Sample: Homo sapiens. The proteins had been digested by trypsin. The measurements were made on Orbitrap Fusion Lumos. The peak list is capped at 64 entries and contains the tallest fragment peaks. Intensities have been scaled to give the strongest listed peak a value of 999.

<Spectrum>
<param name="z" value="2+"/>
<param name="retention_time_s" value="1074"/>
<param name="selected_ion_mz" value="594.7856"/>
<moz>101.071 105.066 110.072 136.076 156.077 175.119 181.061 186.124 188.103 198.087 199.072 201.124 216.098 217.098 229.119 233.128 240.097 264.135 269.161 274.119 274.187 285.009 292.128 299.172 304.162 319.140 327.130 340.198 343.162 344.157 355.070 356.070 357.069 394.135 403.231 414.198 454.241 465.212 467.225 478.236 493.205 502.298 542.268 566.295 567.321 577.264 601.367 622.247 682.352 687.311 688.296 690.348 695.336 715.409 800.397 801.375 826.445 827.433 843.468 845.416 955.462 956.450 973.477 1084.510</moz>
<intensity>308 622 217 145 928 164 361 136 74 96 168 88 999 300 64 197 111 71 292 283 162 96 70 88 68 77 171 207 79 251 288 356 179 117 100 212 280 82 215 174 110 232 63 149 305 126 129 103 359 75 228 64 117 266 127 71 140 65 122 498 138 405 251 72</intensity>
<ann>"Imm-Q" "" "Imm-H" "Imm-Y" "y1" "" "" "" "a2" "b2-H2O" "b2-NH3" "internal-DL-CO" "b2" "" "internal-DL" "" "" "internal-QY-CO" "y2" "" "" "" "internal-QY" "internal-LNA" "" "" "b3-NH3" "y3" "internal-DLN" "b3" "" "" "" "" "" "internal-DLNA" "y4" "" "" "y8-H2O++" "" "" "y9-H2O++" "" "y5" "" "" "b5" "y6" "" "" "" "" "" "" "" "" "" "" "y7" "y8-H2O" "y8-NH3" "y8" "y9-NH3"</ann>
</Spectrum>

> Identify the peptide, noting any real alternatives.
1. SQQYDLNALH (confidence 99%)

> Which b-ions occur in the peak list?
b2, b3 and b5.

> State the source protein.
Semenogelin-2 (SEMG2, Q02383), residues 82 to 91 (shared; other genes: 1).

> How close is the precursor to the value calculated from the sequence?
The theoretical m/z is 594.7858, which gives an error of -0.4 ppm.